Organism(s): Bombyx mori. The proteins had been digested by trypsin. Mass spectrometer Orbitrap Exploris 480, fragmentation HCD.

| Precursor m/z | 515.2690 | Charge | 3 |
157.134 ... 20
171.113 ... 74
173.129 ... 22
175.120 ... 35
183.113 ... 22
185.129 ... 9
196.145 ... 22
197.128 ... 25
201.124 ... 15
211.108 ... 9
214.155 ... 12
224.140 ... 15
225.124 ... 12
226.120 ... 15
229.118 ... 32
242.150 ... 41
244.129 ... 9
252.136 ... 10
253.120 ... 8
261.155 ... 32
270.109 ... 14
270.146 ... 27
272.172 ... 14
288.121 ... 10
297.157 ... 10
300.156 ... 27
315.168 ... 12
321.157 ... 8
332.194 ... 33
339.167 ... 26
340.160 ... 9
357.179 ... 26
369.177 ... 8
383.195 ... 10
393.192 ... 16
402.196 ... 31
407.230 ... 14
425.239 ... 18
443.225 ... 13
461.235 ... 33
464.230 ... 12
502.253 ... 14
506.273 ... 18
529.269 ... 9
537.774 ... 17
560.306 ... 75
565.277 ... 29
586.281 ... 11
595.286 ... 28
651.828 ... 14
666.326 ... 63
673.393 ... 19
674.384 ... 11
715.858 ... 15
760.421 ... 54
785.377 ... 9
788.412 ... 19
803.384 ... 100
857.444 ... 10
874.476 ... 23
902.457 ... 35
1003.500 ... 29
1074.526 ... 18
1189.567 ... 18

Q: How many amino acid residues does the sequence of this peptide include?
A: Number of residues: 15.

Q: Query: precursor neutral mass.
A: 1542.785 Da = 3 × (m/z − 1.00728).

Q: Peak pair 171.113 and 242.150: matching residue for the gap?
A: The distance between the peaks is 71.037, which fits the residue mass of alanine (A), 71.037.

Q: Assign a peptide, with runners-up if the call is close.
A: LGALDATVHTTMASR
Confidence in the match: 99%
Runners-up: none found

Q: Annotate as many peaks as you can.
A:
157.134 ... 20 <int(AL-CO)>
171.113 ... 74 <b2>
173.129 ... 22 <int(TV-CO)>
175.120 ... 35 <y1>
183.113 ... 22 <int(TV-H2O)>
185.129 ... 9 <int(AL)>
196.145 ... 22 <unassigned>
197.128 ... 25 <unassigned>
201.124 ... 15 <int(TV)>
211.108 ... 9 <unassigned>
214.155 ... 12 <a3>
224.140 ... 15 <b3-H2O>
225.124 ... 12 <unassigned>
226.120 ... 15 <unassigned>
229.118 ... 32 <int(LD)>
242.150 ... 41 <b3>
244.129 ... 9 <unassigned>
252.136 ... 10 <unassigned>
253.120 ... 8 <unassigned>
261.155 ... 32 <unassigned>
270.109 ... 14 <int(DAT-H2O)>
270.146 ... 27 <unassigned>
272.172 ... 14 <unassigned>
288.121 ... 10 <int(DAT)>
297.157 ... 10 <unassigned>
300.156 ... 27 <int(ALD)>
315.168 ... 12 <unassigned>
321.157 ... 8 <unassigned>
332.194 ... 33 <unassigned>
339.167 ... 26 <unassigned>
340.160 ... 9 <int(HTT)>
357.179 ... 26 <int(GALD)>
369.177 ... 8 <unassigned>
383.195 ... 10 <unassigned>
393.192 ... 16 <y7-H2O^2>
402.196 ... 31 <y7^2>
407.230 ... 14 <unassigned>
425.239 ... 18 <unassigned>
443.225 ... 13 <unassigned>
461.235 ... 33 <unassigned>
464.230 ... 12 <y4>
502.253 ... 14 <y9^2>
506.273 ... 18 <unassigned>
529.269 ... 9 <unassigned>
537.774 ... 17 <y10^2>
560.306 ... 75 <unassigned>
565.277 ... 29 <y5>
586.281 ... 11 <y11-H2O^2>
595.286 ... 28 <y11^2>
651.828 ... 14 <y12^2>
666.326 ... 63 <y6>
673.393 ... 19 <unassigned>
674.384 ... 11 <unassigned>
715.858 ... 15 <y14^2>
760.421 ... 54 <unassigned>
785.377 ... 9 <y7-H2O>
788.412 ... 19 <unassigned>
803.384 ... 100 <y7>
857.444 ... 10 <unassigned>
874.476 ... 23 <unassigned>
902.457 ... 35 <y8>
1003.500 ... 29 <y9>
1074.526 ... 18 <unassigned>
1189.567 ... 18 <y11>

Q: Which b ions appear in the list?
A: b2 and b3.